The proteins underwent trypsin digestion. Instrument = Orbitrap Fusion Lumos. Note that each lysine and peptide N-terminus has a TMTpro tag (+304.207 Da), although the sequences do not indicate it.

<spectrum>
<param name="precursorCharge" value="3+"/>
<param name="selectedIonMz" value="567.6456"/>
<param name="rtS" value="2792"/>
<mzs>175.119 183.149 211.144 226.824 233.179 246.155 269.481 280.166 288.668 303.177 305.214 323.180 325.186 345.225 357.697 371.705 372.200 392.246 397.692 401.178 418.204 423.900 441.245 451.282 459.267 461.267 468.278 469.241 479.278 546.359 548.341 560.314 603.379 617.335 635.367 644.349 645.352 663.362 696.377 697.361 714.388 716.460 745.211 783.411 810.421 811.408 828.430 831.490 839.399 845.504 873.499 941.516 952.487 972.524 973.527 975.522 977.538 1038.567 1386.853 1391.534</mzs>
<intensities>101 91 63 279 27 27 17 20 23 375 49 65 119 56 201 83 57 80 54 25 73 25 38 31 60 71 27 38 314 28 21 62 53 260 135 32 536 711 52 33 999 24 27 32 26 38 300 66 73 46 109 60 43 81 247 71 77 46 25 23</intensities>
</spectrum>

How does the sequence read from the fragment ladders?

Precursor: m/z 567.6456; charge: 3+; neutral mass: 1699.915 Da.

In the y series, reading runs from the C-terminus and begins at water plus a proton (19.018):
y1 175.119: +156.101 = R
y2 246.155: +71.036 = A
y3 345.225: +99.070 = V
y4 459.267: +114.042 = N
y5 560.314: +101.047 = T
y6 617.335: +57.021 = G
y7 714.388: +97.053 = P
y8 828.430: +114.042 = N
y9 941.516: +113.086 = L/I
y10 1038.567: +97.051 = P
Interval from the last y ion to the full peptide (MH+): 662.36 = a gap, left open

With a proton (1.007) as the starting point, the b ladder from the N-terminus reads:
b1 392.246: +391.239 = S with the terminal +304.21
b2 479.278: +87.032 = S
b4 663.362: +184.084 = tentatively P + S, order unknown
b6 873.499: +210.137 = tentatively L/I + P, order unknown

That gives SS<184.084>PLNPGTNVAR; these steps do not settle the rest. I and L are not distinguished.

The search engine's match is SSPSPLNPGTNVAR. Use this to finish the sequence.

184.084 = PS (calculated 184.085)
Peptide mass: 1699.918 Da (calculated).

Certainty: 99%
Identified fragments: y7 at 714.388, b4 at 663.362, b4-H2O at 645.352, b2 at 479.278, y8 at 828.430, y6 at 617.335, y7++ at 357.697, a4 at 635.367, int. PLN at 325.186, b6 at 873.499, y1 at 175.119, int. PL-CO at 183.149, b1 at 392.246, b2-H2O at 461.267, int. PL at 211.144, y5 at 560.314, y4 at 459.267, y9 at 941.516, y3 at 345.225, y7-H2O at 696.377, intact tag at 305.214, a6 at 845.504, y10 at 1038.567, y8-NH3 at 811.408, int. PGTNV at 469.241, y7-NH3 at 697.361, a2 at 451.282, y2 at 246.155, y8-H2O at 810.421, a3 at 548.341